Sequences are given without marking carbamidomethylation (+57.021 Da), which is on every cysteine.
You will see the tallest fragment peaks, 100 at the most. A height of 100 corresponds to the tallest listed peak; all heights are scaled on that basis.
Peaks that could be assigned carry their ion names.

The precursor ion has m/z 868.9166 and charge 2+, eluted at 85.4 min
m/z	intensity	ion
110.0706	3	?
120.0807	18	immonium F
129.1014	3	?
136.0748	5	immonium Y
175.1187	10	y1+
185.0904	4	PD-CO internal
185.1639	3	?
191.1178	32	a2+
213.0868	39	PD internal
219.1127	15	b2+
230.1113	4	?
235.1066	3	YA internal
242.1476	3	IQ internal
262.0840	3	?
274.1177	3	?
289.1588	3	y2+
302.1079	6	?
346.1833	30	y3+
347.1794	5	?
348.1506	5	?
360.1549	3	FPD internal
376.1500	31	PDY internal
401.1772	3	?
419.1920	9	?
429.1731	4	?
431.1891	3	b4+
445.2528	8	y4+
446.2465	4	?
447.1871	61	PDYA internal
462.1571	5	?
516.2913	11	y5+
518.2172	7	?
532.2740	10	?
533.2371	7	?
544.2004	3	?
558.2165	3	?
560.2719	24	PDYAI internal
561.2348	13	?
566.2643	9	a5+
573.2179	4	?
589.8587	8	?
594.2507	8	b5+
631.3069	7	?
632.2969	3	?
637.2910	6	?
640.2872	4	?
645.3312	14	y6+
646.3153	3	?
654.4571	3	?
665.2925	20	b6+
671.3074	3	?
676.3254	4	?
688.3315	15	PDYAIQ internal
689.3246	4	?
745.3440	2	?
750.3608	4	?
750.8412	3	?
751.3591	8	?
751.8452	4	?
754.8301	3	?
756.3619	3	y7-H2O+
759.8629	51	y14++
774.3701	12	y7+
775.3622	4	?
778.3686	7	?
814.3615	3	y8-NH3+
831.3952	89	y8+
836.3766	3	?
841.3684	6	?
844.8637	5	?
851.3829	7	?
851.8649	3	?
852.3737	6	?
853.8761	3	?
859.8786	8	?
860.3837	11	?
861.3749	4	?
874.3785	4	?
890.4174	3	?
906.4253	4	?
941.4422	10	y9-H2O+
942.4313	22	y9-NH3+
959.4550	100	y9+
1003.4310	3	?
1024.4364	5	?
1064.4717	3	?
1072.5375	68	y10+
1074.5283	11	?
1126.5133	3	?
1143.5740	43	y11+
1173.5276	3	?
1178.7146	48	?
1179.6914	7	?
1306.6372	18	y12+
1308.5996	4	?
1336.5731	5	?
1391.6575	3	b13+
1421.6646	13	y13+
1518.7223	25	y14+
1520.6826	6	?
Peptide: AFPDYAIQGEEAVGNR
Certainty: 0.99
Other candidates: nothing close
Intensity explained: 70%
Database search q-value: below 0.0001

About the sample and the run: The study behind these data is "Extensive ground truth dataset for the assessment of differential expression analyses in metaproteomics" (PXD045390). Proteolysis was carried out with trypsin. How were the spectra acquired? On Orbitrap Exploris 480, using HCD.